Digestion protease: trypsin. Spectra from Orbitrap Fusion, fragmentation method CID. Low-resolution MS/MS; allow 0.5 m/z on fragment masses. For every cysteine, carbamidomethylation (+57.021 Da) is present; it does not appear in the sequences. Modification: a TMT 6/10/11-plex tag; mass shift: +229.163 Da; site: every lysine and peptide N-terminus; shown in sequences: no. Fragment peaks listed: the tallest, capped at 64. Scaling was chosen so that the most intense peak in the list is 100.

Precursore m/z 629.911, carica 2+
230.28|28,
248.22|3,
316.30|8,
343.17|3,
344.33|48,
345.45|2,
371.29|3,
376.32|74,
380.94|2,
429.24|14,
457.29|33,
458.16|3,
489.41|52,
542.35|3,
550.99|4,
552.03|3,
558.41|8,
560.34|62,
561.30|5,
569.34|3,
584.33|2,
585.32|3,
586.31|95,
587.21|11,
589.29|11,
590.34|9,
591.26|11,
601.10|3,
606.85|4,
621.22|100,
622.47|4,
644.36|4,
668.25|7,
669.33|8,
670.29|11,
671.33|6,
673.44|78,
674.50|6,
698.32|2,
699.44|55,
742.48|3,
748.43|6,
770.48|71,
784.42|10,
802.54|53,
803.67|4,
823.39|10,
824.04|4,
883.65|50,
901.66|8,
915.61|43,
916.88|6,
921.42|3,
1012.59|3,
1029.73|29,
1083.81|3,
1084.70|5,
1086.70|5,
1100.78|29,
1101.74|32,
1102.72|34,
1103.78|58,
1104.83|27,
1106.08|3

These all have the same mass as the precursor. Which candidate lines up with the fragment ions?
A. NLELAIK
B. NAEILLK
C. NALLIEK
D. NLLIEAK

It's A: NLELAIK.

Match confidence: 0.99
Matched peaks: 621.22 parent-H2O++; 586.31 b3+; 673.44 y4+; 376.32 y1+; 770.48 b5+; 560.34 y3+; 699.44 b4+; 802.54 y5+; 489.41 y2+; 883.65 b6+; 344.33 b1+; 915.61 y6+; 457.29 b2+; 429.24 a2+; 587.21 b3+ 13C; 316.30 a1+; 558.41 a3+; 674.50 y4+ 13C; 561.30 y3+ 13C; 803.67 y5+ 13C; 458.16 b2+ 13C; 569.34 b3-NH3+; 742.48 a5+; 542.35 y3-H2O+